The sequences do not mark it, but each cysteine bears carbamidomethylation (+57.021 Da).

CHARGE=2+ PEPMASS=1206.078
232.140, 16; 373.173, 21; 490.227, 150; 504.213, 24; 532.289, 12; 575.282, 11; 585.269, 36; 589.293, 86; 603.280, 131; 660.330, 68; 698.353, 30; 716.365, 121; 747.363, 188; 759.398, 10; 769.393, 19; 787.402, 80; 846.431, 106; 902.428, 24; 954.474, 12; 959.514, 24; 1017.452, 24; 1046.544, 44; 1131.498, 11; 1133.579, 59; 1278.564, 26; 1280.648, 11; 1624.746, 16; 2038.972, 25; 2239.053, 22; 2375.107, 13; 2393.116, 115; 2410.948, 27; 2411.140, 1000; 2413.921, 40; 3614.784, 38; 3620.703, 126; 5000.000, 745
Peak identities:
232.14,y(2) +GR
490.23,y(4) +EE
589.29,y(5) +V
660.33,y(6) +A
747.36,y(7) +S
846.43,y(8) +V
959.51,y(9) +I
1046.54,y(10) +S
1133.58,y(11) +S
1280.65,y(12) +F
1624.75,y(15) +DDN
954.47,y(18) 2+ +VLA
2038.97,y(19) +M
2239.05,y(21) +AE
373.17,b(4)
504.21,b(5) +M
603.28,b(6) +V
716.37,b(7) +L
787.40,b(8) +A
902.43,b(9) +D
1017.45,b(10) +D
1131.50,b(11) +N
1278.56,b(12) +F
585.27,b(6)-H2O
698.35,b(7)-H2O
769.39,b(8)-H2O
575.28,a(6)
2411.14,prec
Peptide call: TAAEMVLADDNFSSIVSAVEEGR (very strong, 99%)
Formula: C101H163N27O39S | Theoretical neutral mass: 2410.1322 Da | Matched intensity: 68% | Bond coverage: 18 of 22 | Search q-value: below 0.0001 | Measured neutral mass: 2410.141 Da | Order not fixed by the main ion series: T1-A2, A3-E4, G22-R23

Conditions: The sample is from Adineta vaga. Sample conditions: material: whole animal soluble protein extract. Enzyme: trypsin. Measurements were performed with timsTOF Pro as the instrument.